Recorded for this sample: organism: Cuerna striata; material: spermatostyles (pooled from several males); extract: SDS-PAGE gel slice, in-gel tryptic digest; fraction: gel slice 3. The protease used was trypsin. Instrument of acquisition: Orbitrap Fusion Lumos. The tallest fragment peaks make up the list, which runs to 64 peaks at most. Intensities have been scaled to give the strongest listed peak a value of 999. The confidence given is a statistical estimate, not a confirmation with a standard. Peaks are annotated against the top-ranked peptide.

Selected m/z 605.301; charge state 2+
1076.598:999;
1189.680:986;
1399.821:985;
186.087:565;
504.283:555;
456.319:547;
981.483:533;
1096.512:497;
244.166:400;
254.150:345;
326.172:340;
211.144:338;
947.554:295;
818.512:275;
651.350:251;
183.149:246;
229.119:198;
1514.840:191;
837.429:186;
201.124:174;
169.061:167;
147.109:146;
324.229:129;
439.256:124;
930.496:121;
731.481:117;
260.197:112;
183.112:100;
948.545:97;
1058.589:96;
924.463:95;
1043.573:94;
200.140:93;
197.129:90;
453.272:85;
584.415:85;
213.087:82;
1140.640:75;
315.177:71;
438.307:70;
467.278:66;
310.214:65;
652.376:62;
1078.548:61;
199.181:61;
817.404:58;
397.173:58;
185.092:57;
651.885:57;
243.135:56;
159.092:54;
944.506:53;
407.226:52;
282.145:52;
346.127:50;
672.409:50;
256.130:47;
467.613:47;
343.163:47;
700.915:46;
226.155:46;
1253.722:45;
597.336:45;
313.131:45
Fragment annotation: y2 +PK (244.166), y3 +Y (407.226), y4 +P (504.283), y5 +F (651.350), y6 +W (837.429), y7 +S (924.463), y8 +G (981.483), y9 +D (1096.512), b2 +LD (229.119), y2-18 (226.155), a2 (201.124), W immonium (159.092)
Top hit: LDGSWFPYPK (prob. 0.99)
Modifications: none | Molecular formula: C60H80N12O15 | Theoretical neutral mass: 1208.5866 Da | Matched intensity: 25% | Backbone bonds with an ion: 8 of 9 | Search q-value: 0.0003 | Measured neutral mass: 1208.587 Da | Stretches of unproven order: P9-K10